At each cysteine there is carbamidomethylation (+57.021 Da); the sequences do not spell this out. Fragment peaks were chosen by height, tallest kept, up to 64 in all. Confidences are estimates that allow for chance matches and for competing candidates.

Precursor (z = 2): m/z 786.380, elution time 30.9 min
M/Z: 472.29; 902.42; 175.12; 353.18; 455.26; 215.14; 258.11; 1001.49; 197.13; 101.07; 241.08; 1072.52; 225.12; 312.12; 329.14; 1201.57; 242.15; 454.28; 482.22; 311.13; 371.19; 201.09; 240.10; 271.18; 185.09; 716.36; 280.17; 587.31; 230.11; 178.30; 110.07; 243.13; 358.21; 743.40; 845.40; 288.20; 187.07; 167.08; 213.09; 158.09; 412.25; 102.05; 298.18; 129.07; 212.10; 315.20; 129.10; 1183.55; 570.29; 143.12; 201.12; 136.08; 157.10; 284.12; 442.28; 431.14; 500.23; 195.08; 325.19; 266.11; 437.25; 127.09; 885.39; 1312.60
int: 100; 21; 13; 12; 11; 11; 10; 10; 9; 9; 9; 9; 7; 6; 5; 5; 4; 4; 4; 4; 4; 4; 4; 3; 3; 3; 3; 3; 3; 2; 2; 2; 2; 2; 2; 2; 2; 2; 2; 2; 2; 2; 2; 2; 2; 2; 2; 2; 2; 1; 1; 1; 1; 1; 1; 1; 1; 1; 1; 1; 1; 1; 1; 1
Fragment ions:
175.12 → y1
288.20 → y2
472.29 → y4
587.31 → y5
716.36 → y6
845.40 → y7
902.42 → y8
1001.49 → y9
1072.52 → y10
1201.57 → y11
243.13 → b2
371.19 → b3
500.23 → b4
158.09 → y1-NH3
271.18 → y2-NH3
358.21 → y3-NH3
454.28 → y4-H2O
455.26 → y4-NH3
570.29 → y5-NH3
885.39 → y8-NH3
1183.55 → y11-H2O
1312.60 → y12-NH3
225.12 → b2-H2O
353.18 → b3-H2O
482.22 → b4-H2O
102.05 → a1
215.14 → a2
129.10 → internal VG-CO
157.10 → internal VG
167.08 → internal PS-H2O
185.09 → internal PS
187.07 → internal GE
201.09 → internal EA
201.12 → internal SL
213.09 → internal DP
230.11 → internal QE-CO
240.10 → internal QE-H2O
242.15 → internal LQ
258.11 → internal QE
280.17 → internal PSL-H2O
298.18 → internal PSL
311.13 → internal QEA-H2O
329.14 → internal QEA
431.14 → internal GEED
101.07 → imm(Q)
Peptide candidates: {"ELQEAVGEEDPSLR": "firm"}
Modifications: none | Molecular formula: C65H106N18O27 | Monoisotopic mass: 1570.7475 Da | Matched intensity: 86% | Cleavages seen: 11 of 13 | Protein match: Enoyl-CoA hydratase domain-containing protein 3, mitochondrial (O3P69_009020, A0AAW0TSU6) | Protein positions: 91-104 | Residues the ladder does not order: E1-L2, P11-S12

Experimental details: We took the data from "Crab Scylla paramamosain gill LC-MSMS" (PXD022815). The sample was taken from Scylla paramamosain. The proteins underwent trypsin digestion. Spectra were recorded on Orbitrap Fusion Lumos using HCD fragmentation.